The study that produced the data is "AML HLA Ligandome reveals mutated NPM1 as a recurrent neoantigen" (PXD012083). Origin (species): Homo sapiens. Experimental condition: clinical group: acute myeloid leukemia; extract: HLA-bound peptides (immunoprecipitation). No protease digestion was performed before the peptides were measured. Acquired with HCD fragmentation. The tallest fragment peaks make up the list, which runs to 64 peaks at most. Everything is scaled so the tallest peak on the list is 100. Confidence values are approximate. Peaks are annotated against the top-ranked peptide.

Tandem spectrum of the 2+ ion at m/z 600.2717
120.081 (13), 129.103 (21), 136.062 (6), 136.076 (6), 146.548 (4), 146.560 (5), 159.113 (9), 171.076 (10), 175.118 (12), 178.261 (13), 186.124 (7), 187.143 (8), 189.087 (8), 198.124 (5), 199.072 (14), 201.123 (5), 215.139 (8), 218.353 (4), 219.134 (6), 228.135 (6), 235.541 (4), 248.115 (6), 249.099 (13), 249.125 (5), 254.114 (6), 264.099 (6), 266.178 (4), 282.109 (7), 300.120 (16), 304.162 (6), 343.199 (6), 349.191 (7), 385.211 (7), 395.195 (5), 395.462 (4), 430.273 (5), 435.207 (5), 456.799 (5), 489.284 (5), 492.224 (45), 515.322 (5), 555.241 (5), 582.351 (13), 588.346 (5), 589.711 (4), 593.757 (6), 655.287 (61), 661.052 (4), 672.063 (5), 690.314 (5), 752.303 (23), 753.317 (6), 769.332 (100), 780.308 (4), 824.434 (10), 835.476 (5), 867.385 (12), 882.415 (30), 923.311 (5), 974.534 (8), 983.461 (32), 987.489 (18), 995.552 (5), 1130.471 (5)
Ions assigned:
769.332  y6+
655.287  y5+
492.224  y4+
983.461  y8+
882.415  y7+
752.303  y6-NH3+
300.120  b3-H2O+
199.072  b2-H2O+
175.118  y1+
187.143  int(TL-CO)
215.139  int(TL)
189.087  a2+
136.076  immonium Y
228.135  int(LN)
304.162  y2+
690.314  b6-H2O+
435.207  y3+
Match: ESTLNYGMER
Confidence: 0.99
Modifications: none; Intensity explained: 54%; Bond coverage: 8 of 9; Protein match: Coatomer subunit beta' (COPB2, P35606); Protein positions: 264-273; Organism: Homo sapiens; Stretches of unproven order: E1-S2